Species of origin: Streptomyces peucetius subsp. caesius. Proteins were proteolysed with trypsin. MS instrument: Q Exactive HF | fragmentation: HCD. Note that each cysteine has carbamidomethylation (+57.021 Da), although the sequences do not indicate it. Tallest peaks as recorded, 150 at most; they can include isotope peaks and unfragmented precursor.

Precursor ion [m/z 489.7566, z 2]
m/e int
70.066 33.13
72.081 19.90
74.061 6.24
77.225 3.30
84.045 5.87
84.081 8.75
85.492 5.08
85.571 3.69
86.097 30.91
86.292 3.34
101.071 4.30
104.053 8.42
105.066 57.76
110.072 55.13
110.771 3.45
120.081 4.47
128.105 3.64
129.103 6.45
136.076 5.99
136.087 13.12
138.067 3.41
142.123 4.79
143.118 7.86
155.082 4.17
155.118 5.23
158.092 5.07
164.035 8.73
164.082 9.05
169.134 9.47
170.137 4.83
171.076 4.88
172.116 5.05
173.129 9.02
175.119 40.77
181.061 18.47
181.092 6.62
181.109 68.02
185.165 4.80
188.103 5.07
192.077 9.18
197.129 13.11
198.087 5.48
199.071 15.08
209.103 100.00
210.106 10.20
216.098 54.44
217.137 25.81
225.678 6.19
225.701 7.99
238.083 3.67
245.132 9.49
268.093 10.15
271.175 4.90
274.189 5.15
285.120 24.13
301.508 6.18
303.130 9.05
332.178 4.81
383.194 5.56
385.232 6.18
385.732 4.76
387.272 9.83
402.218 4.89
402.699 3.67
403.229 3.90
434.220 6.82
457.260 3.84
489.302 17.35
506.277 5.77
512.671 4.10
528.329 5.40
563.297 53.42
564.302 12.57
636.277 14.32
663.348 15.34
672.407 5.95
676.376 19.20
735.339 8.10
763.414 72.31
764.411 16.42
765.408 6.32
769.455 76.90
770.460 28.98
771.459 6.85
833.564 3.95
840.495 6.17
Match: SQSIGSMIR, probability 70%; SQSIGSMLR, probability 30%
Leucine and isoleucine cannot be told apart here.
Assignments (best match): 175.12: y1 +R, 506.28: y4 +SMI, 563.30: y5 +G, 676.38: y6 +I, 763.41: y7 +S, 216.10: b2 +SQ, 303.13: b3 +S, 158.09: y1-NH3, 271.18: y2-NH3, 402.22: y3-NH3, 245.13: y4-NH3²⁺, 198.09: b2-H2O, 199.07: b2-NH3, 285.12: b3-H2O, 188.10: a2, 84.05: imm. Q-NH3, 86.10: imm. L/I, 101.07: imm. Q, 104.05: imm. M, 564.30: y5 iso1, 764.41: y7 iso1, 765.41: y7 iso2